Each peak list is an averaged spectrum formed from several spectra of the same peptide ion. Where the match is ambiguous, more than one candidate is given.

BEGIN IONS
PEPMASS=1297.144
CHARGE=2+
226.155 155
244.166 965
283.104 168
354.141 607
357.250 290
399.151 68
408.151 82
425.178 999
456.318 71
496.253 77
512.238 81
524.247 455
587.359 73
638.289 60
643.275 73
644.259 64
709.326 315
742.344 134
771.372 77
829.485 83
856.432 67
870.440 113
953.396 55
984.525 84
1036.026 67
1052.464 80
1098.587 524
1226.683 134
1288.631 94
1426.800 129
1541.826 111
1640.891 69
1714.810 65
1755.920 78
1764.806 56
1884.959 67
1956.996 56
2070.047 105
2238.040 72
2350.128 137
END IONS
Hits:
1) Q(-17.03)NGAAVNAEDVDSLKPGDEIMVLPK | very strong
Share of listed intensity explained: 89%
Residues the ladder does not order: Q1-G3, S13-L14, P16-D18, E19-I20, P24-K25
Peak identities: {"244.166": "y_2 +PK", "357.250": "y_3 +L", "456.318": "y_4 +V", "587.359": "y_5 +M", "829.485": "y_7 +EI", "1098.587": "y_10 +PGD", "1226.683": "y_11 +K", "1426.800": "y_13 +SL", "1541.826": "y_14 +D", "1640.891": "y_15 +V", "1755.920": "y_16 +D", "1884.959": "y_17 +E", "2070.047": "y_19 +NA", "283.104": "b_3 +Q(-17.03)NG", "354.141": "b_4 +A", "425.178": "b_5 +A", "524.247": "b_6 +V", "638.289": "b_7 +N", "709.326": "b_8 +A", "953.396": "b_10 +ED", "1052.464": "b_11 +V", "1764.806": "b_18", "2350.128": "b_23", "226.155": "y_2-H2O", "408.151": "b_5-NH3", "496.253": "a_6", "1288.631": "precursor-NH3^2", "399.151": "internal-PGDE", "512.238": "internal-PGDEI", "643.275": "internal-PGDEIM"}

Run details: The sample comes from Escherichia coli. Precursor fragmentation: HCD.